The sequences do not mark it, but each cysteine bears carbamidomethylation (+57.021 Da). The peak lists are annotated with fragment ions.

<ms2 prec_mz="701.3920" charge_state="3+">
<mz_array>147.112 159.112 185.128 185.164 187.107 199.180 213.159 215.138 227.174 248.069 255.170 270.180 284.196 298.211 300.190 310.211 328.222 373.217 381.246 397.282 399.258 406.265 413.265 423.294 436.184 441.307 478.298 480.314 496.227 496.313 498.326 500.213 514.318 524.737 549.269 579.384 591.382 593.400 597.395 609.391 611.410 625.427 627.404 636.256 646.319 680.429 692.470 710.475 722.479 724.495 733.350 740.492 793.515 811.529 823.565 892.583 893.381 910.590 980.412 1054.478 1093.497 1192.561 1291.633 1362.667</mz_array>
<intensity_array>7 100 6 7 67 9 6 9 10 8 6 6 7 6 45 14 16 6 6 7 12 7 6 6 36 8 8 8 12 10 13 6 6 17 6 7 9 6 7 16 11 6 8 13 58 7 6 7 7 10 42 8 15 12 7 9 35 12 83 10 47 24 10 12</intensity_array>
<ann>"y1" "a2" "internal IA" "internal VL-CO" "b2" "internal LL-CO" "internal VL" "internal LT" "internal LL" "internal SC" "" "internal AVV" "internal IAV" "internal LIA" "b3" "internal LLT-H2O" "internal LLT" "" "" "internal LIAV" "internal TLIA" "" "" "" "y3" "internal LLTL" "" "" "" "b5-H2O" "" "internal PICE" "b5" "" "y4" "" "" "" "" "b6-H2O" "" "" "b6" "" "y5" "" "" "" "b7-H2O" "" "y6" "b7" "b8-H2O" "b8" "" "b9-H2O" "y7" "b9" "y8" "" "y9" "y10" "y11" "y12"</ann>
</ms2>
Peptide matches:
1. SVLLTLIAVVLSCSPICEK (almost certain, 99%)
Modified residues: only the fixed ones
Chemical formula: C93H164N22O28S2
Precursor mass error: +0.7 ppm
Source protein: Serine-protein kinase ATM (ATM, Q13315)
Location: 1152-1170
Organism: Homo sapiens
Measured neutral mass: 2101.154 Da

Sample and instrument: The biological material was derived from Homo sapiens. The measurements were made on Q Exactive.